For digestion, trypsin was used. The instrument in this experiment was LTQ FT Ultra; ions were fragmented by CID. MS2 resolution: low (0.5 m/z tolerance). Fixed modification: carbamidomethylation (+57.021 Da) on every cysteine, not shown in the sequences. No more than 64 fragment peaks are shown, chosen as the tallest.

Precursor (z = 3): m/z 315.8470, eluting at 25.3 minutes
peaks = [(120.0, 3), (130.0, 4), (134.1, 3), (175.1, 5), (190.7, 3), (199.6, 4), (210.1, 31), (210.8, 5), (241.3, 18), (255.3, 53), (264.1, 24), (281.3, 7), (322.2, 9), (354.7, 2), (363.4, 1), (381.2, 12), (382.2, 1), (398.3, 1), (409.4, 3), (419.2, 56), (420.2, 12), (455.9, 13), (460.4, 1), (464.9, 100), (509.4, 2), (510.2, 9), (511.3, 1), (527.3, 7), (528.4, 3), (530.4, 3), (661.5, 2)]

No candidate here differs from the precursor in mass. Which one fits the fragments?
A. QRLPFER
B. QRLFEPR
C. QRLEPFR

The answer is C.

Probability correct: 0.99
Annotation: 120.0 [imm F], 175.1 [y(1)], 199.6 [b(3)^2+], 210.1 [y(3)^2+], 255.3 [b(4)-18^2+], 264.1 [b(4)^2+], 322.2 [y(2)], 381.2 [b(3)-17], 382.2 [b(3)-17 isotope], 398.3 [b(3)], 409.4 [y(6)^2+], 419.2 [y(3)], 420.2 [y(3) isotope], 510.2 [b(4)-17], 511.3 [b(4)-17 isotope], 527.3 [b(4)], 528.4 [b(4) isotope]